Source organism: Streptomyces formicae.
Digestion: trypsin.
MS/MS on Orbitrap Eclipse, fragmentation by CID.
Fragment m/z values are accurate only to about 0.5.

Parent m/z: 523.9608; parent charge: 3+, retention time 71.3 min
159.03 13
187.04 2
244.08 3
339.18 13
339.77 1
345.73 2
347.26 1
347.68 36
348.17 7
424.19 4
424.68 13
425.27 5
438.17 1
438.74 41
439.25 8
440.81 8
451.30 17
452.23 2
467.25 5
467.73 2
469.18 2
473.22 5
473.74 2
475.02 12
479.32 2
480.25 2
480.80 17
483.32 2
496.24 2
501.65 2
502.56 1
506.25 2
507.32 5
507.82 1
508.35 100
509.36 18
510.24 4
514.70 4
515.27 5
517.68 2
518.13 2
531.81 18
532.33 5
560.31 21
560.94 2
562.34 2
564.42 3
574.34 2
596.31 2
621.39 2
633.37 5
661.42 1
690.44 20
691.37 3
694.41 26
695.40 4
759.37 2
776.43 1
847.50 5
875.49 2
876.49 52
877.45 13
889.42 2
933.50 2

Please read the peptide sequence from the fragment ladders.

Precursor at m/z 523.9608 and 3+, hence neutral mass 1568.861 Da.

y ladder, read from the C-terminal end, beginning with water plus a proton (19.018):
y1 451.30: +432.28 = K(+304.21)
y2 508.35: +57.05 = G
y3 694.41: +186.06 = W
Taking the last y ion from MH+ leaves 875.46 = a stretch that the mass alone does not identify

Starting from a proton (1.007), the b series reads from the N-terminus:
b2 562.34: +561.33 = a mass that would fit A + W, or C(+57.02) + P, or E + Q, or R + T, after taking off the terminal +304.21
b3 633.37: +71.03 = A
b4 690.44: +57.07 = G
b5 876.49: +186.05 = W
From the end of the b ladder to the whole peptide (MH+, less water): 675.37 = a stretch that the mass alone does not identify

These singly charged ions give only part of the sequence: (561.33 Da)AGWWGK[+304.2071].

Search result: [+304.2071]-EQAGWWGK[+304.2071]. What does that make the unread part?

561.33 = [+304.2071]-EQ (calculated 561.308)
Peptide mass: 1568.860 Da (calculated).

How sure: high
Explained peaks: 451.30 [y1], 508.35 [y2], 694.41 [y3], 347.68 [y3^2+], 440.81 [y4^2+], 469.18 [y5^2+], 562.34 [b2], 633.37 [b3], 690.44 [b4], 876.49 [b5], 438.74 [b5^2+], 531.81 [b6^2+], 560.31 [b7^2+], 159.03 [imm. W], 452.23 [y1 M+1], 509.36 [y2 M+1], 691.37 [b4 M+1], 695.40 [y3 M+1], 877.45 [b5 M+1]